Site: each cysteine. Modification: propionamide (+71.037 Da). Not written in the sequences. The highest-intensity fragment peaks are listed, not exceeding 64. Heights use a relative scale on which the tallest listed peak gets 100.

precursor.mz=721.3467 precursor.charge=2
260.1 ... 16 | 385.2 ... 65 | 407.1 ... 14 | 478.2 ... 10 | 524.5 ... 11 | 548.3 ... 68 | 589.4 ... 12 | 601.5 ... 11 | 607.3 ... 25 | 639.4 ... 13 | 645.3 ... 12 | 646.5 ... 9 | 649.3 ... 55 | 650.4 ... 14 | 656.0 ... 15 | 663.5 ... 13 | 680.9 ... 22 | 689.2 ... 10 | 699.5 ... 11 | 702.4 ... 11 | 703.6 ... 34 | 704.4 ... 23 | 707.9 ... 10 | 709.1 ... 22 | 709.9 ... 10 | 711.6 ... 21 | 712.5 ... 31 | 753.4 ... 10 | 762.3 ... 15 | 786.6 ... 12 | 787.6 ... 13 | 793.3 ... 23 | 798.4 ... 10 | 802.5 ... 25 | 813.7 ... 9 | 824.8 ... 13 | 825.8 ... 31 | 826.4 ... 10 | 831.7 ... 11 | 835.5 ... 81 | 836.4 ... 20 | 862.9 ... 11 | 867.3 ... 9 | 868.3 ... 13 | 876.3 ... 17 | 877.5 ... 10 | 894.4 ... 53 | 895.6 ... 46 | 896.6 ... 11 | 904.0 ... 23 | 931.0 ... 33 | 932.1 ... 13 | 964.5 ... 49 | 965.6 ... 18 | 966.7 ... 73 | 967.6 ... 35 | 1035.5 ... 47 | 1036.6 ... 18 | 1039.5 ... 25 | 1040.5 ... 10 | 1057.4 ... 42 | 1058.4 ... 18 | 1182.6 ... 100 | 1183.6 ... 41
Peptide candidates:
* MQFAEWTYPLR: 0.99
PTMs: none
Theoretical neutral mass: 1440.6860 Da
Share of listed intensity explained: 56%
Bond coverage: 8 of 10
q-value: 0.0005
Order taken from the database: P9-R11
Peaks accounted for: y9 (1182.6), y6 (835.5), y4 (548.3), y3 (385.2), y5 (649.3), b7 (894.4), y7 (964.5), y8 (1035.5), b8 (1057.4), y9 M+1 (1183.6), precursor-H2O++ (712.5), b8-H2O (1039.5), b5 (607.3), b6 (793.3), y6 M+1 (836.4), b8 M+1 (1058.4), y8 M+1 (1036.6), y7 M+1 (965.6), b7-H2O (876.3), b2 (260.1), y10++ (656.0), y5 M+1 (650.4), b3 (407.1), b7-H2O M+1 (877.5), b8-H2O M+1 (1040.5), b4 (478.2)

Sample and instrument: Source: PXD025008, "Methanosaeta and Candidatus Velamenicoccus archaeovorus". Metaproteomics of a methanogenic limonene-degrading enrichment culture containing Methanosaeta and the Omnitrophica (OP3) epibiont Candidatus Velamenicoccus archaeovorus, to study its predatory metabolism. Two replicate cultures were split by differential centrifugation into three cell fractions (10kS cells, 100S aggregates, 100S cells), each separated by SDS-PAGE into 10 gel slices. Conditions of this sample: run type: fraction series; organism: Methanosaeta and Candidatus Velamenicoccus archaeovorus (enrichment culture); material: cells; medium: methanogenic medium with limonene as carbon source; fraction: gel slice 10. Peptides were generated by digestion with trypsin. Mass spectrometer LTQ Orbitrap Velos, fragmentation CID. The fragment scans are low resolution (about ±0.5 m/z).